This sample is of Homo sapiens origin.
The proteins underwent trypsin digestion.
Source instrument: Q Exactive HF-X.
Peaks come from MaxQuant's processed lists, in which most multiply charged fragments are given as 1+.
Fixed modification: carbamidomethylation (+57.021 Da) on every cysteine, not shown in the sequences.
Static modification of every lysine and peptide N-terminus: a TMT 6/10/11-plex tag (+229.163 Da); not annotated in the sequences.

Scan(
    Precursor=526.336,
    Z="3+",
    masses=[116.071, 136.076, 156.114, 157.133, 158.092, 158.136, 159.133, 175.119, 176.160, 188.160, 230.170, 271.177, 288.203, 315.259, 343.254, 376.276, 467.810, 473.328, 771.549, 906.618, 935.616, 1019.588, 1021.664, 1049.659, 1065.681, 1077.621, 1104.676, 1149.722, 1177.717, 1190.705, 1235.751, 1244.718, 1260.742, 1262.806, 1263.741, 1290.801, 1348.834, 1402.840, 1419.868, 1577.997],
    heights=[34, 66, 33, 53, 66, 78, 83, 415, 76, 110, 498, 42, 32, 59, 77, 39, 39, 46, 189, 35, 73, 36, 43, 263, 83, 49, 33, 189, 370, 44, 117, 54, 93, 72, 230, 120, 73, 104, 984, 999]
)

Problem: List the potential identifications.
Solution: LAKYNQLLR
P(correct): 99%
Next best: none

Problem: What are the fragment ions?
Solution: 230.170 intact tag | 175.119 y1+ | 771.549 b3+ | 343.254 b1+ | 158.092 y1-NH3+ | 136.076 imm(Y) | 315.259 a1+ | 271.177 y2-NH3+ | 467.810 b4++ | 288.203 y2+

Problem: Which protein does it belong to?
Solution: Alpha-enolase (ENO1, P06733), residues 404 to 412.

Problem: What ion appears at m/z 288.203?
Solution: The ion y2+ accounts for m/z 288.203: the last 2 residues (LR), charge 1+.

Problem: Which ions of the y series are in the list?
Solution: y1 and y2.